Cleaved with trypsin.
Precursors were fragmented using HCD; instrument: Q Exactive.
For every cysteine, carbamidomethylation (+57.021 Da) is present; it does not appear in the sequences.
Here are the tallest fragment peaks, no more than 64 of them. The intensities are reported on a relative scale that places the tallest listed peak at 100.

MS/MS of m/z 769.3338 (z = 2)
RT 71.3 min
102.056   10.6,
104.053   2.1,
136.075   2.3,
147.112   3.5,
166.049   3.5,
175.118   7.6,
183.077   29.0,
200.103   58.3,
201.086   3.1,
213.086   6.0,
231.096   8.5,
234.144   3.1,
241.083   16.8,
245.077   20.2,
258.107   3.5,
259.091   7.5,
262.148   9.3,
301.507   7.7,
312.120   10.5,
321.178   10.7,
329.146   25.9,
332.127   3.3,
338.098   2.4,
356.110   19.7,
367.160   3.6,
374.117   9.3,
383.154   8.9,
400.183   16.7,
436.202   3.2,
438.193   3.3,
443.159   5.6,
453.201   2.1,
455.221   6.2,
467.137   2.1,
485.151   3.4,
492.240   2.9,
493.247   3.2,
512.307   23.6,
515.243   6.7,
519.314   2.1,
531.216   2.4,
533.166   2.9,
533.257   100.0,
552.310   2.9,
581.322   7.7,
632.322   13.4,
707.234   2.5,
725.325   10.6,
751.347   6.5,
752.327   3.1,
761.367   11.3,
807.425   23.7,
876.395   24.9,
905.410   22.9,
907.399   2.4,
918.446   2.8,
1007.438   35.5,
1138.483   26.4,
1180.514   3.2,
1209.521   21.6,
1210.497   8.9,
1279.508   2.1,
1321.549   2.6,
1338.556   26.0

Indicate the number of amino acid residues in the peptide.
14 amino acid residues.

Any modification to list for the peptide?
No modifications to list.

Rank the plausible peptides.
AQEAMMDEVPDSSK (prob. 0.90)

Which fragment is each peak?
533.257 [y5], 200.103 [b2], 1007.438 [y9], 183.077 [b2-NH3], 1138.483 [y10], 1338.556 [y12], 329.146 [b3], 876.395 [y8], 1209.521 [y11], 245.077 [internal DE], 400.183 [b4], 632.322 [y6], 761.367 [y7], 321.178 [y3], 102.056 [imm E], 312.120 [b3-NH3], 383.154 [b4-NH3], 515.243 [y5-H2O], 213.086 [internal PD], 147.112 [y1], 258.107 [internal QE], 332.127 [internal EAM], 436.202 [y4], 201.086 [internal EA], 234.144 [y2], 531.216 [b5], 104.053 [imm M]

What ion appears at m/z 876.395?
m/z 876.395 corresponds to y8, i.e. the last 8 residues (DEVPDSSK), charge 1+.

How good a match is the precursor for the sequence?
The deviation from the calculated m/z of 769.3291 is +6.1 ppm.

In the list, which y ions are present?
y1, y2, y3, y4, y5, y6, y7, y8, y9, y10, y11 and y12.

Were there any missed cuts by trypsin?
No site was missed.